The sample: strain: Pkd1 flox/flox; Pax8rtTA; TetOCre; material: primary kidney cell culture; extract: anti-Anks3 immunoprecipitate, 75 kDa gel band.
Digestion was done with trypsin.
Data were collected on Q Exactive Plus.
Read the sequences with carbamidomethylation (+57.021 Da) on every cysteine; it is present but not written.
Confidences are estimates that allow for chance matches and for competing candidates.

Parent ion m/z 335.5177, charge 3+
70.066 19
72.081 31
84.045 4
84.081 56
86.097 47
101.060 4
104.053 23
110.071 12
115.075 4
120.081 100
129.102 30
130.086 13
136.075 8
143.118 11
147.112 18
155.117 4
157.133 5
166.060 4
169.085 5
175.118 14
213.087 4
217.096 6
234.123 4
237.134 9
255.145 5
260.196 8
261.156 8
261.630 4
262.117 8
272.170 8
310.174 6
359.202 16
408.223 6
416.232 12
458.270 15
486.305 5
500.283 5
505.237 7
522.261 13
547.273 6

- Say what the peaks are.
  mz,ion
175.118,y1 +R
272.170,y2 +P
359.202,y3 +S
458.270,y4 +V
416.232,b4
547.273,b5 +M
255.145,y2-NH3
70.066,imm. P
72.081,imm. V
84.081,imm. K-NH3
104.053,imm. M

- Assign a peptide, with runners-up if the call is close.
  KGMVMVSPR, 0.99

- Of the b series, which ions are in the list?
  b4 and b5.

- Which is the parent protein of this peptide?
  GTP-binding protein 1 (Gtpbp1, O08582), residues 475 to 483.

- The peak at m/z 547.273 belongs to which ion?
  The ion b5 gives the peak at m/z 547.273; it corresponds to the first 5 residues (KGMVM), charge 1+.

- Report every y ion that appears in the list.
  y1, y2, y3 and y4.